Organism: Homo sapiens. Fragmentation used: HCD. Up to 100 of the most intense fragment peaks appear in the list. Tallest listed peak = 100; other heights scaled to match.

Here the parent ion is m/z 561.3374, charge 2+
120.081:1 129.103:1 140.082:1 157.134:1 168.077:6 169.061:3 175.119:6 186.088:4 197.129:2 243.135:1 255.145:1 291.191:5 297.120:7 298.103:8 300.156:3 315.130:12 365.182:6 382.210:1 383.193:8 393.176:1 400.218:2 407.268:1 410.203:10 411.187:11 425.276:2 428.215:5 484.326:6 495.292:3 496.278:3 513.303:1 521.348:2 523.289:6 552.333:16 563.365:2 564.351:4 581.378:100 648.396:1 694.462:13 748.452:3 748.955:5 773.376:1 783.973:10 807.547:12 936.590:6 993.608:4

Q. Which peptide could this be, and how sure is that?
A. QGELIPPVLR - 99%

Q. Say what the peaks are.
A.
y5: 581.378
parent-H2O++: 552.333
y6: 694.462
b3: 315.130
y7: 807.547
b4-NH3: 411.187
b4-H2O: 410.203
b3-NH3: 298.103
b3-H2O: 297.120
y1: 175.119
b2-H2O: 168.077
y4: 484.326
b5-H2O: 523.289
y8: 936.590
y5++: 291.191
b4: 428.215
b2: 186.088
y5-NH3: 564.351
y9: 993.608
int. GEL: 300.156
b2-NH3: 169.061
int. PV: 197.129
a4: 400.218
int. IPPV: 407.268
int. EL: 243.135

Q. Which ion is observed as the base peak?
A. m/z 581.378 is assigned as y5, that is, the last 5 residues (PPVLR), charge 1+.